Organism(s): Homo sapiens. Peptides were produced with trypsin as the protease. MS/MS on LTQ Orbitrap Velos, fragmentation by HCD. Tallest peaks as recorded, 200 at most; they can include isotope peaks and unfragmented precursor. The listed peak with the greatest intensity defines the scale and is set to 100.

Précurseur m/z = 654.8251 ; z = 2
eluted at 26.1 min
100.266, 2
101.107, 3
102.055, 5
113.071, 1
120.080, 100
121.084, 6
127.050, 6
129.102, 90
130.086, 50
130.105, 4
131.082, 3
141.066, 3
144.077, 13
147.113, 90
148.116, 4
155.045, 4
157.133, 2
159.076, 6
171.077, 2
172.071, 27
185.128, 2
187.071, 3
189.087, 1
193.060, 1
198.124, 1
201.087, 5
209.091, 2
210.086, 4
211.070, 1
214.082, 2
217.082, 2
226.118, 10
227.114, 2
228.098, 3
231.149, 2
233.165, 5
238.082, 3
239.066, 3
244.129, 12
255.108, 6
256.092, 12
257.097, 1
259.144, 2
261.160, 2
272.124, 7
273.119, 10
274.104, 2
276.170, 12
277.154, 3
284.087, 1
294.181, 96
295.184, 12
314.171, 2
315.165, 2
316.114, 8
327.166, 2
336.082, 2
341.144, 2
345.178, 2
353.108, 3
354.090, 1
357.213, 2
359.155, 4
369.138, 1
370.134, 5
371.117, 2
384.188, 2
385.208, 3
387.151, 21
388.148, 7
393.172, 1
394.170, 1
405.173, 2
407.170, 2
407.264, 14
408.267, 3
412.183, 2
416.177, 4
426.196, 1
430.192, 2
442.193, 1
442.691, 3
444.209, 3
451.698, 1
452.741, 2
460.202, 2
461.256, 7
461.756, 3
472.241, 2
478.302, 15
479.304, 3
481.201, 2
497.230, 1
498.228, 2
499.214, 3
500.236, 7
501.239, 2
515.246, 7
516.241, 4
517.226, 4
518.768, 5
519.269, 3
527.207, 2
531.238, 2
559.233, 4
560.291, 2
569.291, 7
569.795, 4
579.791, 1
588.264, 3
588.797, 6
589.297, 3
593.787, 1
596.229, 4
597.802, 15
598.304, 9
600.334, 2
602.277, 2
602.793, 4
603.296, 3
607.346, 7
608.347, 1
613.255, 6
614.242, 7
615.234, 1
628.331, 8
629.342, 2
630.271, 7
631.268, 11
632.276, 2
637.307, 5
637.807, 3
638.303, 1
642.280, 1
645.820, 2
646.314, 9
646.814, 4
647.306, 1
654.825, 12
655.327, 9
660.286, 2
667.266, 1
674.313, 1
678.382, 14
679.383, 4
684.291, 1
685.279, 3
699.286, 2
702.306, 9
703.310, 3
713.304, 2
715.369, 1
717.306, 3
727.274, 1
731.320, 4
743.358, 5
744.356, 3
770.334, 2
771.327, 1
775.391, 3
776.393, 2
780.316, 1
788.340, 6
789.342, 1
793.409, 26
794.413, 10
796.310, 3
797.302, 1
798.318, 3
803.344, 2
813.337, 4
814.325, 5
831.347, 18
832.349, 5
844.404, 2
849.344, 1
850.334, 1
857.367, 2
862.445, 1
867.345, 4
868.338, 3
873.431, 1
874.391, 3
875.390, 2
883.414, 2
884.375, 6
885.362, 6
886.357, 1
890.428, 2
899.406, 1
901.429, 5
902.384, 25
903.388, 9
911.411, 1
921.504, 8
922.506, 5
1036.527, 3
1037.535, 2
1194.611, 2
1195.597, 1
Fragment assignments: 147.113 -> y_1 +K, 294.181 -> y_2 +F, 407.264 -> y_3 +L, 478.302 -> y_4 +A, 607.346 -> y_5 +E, 678.382 -> y_6 +A, 793.409 -> y_7 +D, 921.504 -> y_8 +K, 461.256 -> y_8++, 1036.527 -> y_9 +D, 518.768 -> y_9++, 569.291 -> y_10++ +T, 597.802 -> y_11++ +G, 172.071 -> b_2 +NG, 273.119 -> b_3 +T, 388.148 -> b_4 +D, 516.241 -> b_5 +K, 631.268 -> b_6 +D, 702.306 -> b_7 +A, 831.347 -> b_8 +E, 416.177 -> b_8++, 902.384 -> b_9 +A, 451.698 -> b_9++, 129.102 -> y_1-H2O, 130.086 -> y_1-NH3, 276.170 -> y_2-H2O, 277.154 -> y_2-NH3, 775.391 -> y_7-H2O, 452.741 -> y_8-NH3++, 560.291 -> y_10-H2O++, 588.797 -> y_11-H2O++, 155.045 -> b_2-NH3, 255.108 -> b_3-H2O, 256.092 -> b_3-NH3, 370.134 -> b_4-H2O, 371.117 -> b_4-NH3, 498.228 -> b_5-H2O, 499.214 -> b_5-NH3, 613.255 -> b_6-H2O, 614.242 -> b_6-NH3, 684.291 -> b_7-H2O, 685.279 -> b_7-NH3, 813.337 -> b_8-H2O, 814.325 -> b_8-NH3, 407.170 -> b_8-H2O++, 884.375 -> b_9-H2O, 885.362 -> b_9-NH3, 442.691 -> b_9-H2O++, 144.077 -> a_2, 674.313 -> a_7, 874.391 -> a_9, 645.820 -> parent-H2O++, 646.314 -> parent-NH3++, 654.825 -> parent++, 131.082 -> GT-CO internal, 141.066 -> GT-H2O internal, 157.133 -> AL-CO internal, 159.076 -> GT internal, 185.128 -> AL internal, 187.071 -> DA internal, 189.087 -> TD-CO internal, 201.087 -> AE internal, 217.082 -> TD internal, 233.165 -> LF-CO internal, 244.129 -> DK internal, 261.160 -> LF internal, 272.124 -> AEA internal, 274.104 -> GTD internal, 314.171 -> EAL internal, 315.165 -> KDA internal, 316.114 -> DAE internal, 327.166 -> TDK-H2O internal, 345.178 -> TDK internal, 359.155 -> DKD internal, 385.208 -> AEAL internal, 387.151 -> DAEA internal, 430.192 -> DKDA internal, 444.209 -> KDAE internal, 460.202 -> TDKD internal, 101.107 -> Imm-K, 102.055 -> Imm-E, 120.080 -> Imm-F, 121.084 -> Imm-F M+1, 130.105 -> y_1-H2O M+1, 148.116 -> y_1 M+1, 257.097 -> b_3-NH3 M+1, 295.184 -> y_2 M+1, 408.267 -> y_3 M+1, 461.756 -> y_8++ M+1, 479.304 -> y_4 M+1, 519.269 -> y_9++ M+1, 569.795 -> y_10++ M+1, 589.297 -> y_11-H2O++ M+1, 598.304 -> y_11++ M+1, 608.347 -> y_5 M+1, 632.276 -> b_6 M+1, 646.814 -> parent-NH3++ M+1, 655.327 -> parent++ M+1, 679.383 -> y_6 M+1, 703.310 -> b_7 M+1, 776.393 -> y_7-H2O M+1, 794.413 -> y_7 M+1, 832.349 -> b_8 M+1, 875.390 -> a_9 M+1, 886.357 -> b_9-NH3 M+1, 903.388 -> b_9 M+1, 922.506 -> y_8 M+1, 1037.535 -> y_9 M+1
Likeliest peptide: NGTDKDAEALFK
P(correct): 0.99
Other candidates: none
Modifications: none | Chemical formula: C56H89N15O21 | Calculated mass: 1307.6357 Da | Precursor mass error: -0.1 ppm | Intensity explained: 82%